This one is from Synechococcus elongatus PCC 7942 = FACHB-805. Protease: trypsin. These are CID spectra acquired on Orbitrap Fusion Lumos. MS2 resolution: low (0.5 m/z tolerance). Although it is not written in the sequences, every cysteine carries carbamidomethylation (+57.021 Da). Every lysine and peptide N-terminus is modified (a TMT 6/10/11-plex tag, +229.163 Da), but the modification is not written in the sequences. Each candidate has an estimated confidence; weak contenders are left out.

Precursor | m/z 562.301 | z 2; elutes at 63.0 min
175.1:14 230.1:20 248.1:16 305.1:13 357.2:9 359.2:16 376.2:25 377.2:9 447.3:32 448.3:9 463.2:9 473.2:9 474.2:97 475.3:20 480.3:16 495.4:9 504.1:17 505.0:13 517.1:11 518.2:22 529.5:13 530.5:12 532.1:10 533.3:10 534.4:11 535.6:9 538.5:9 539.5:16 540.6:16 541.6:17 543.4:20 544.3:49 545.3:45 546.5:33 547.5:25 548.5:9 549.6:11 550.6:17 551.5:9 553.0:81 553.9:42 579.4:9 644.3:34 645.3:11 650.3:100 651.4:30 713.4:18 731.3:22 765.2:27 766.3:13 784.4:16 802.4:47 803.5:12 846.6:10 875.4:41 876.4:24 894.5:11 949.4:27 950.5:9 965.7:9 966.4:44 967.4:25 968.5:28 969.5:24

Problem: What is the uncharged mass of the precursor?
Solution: It comes to 1122.587 Da, via (m/z − 1.00728) × 2.

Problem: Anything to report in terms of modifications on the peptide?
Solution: No modifications to list.

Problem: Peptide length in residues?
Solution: Residue count: 8.

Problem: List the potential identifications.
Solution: EDAVSAFR - high, 99%

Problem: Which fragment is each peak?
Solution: 650.3 (y6) | 474.2 (b2) | 553.0 (parent-H2O++) | 802.4 (b6) | 644.3 (b4) | 651.4 (y6 isotope) | 949.4 (b7) | 731.3 (b5) | 475.3 (b2 isotope) | 713.4 (b5-H2O) | 480.3 (y4) | 784.4 (b6-H2O) | 359.2 (b1) | 175.1 (y1) | 305.1 (y2-NH3) | 803.5 (b6 isotope) | 645.3 (b4 isotope) | 463.2 (y4-NH3) | 579.4 (y5) | 950.5 (b7 isotope)

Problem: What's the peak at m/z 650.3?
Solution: What appears at m/z 650.3 is y6, namely the last 6 residues (AVSAFR), charge 1+.

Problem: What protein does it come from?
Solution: Biosynthetic arginine decarboxylase (speA, Q31PF2), residues 416 to 423; the same sequence is also encoded elsewhere (other genes: 1).